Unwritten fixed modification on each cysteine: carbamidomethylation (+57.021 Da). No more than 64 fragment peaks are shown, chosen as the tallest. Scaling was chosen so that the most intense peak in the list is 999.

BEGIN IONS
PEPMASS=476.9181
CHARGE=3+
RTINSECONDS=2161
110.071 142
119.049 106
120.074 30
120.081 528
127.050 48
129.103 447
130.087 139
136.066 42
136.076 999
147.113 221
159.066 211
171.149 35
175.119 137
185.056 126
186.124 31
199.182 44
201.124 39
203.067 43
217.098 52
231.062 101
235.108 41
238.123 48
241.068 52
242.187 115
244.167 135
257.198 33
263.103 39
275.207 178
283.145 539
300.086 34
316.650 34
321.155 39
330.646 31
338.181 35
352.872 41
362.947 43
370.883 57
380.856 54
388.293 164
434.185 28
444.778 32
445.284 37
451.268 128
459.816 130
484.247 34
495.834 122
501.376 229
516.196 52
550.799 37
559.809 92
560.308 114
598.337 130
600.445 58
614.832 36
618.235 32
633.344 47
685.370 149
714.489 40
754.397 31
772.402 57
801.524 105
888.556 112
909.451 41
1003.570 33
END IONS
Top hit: YFDDSSNVILKK
Probability correct: 0.99
Monoisotopic mass: 1427.7296 Da
Cleavages seen: 11 of 11
Neutral mass: 1427.732 Da
Annotated peaks: 136.076 is imm(Y), 283.145 is a2, 120.081 is imm(F), 129.103 is y1-18, 501.376 is y4, 147.113 is y1, 275.207 is y2, 388.293 is y3, 130.087 is y1-17, 185.056 is int(DS-18), 242.187 is int(LK), 560.308 is y10^2+ isotope, 888.556 is y8, 801.524 is y7, 231.062 is int(DD), 559.809 is y10^2+, 600.445 is y5, 633.344 is y11^2+, 203.067 is int(DS), 235.108 is int(FD-28), 714.489 is y6, 263.103 is int(FD), 550.799 is y10-18^2+, 1003.570 is y9, 257.198 is y2-18, 444.778 is y8^2+

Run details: Sample: Homo sapiens. The data were collected using HCD fragmentation.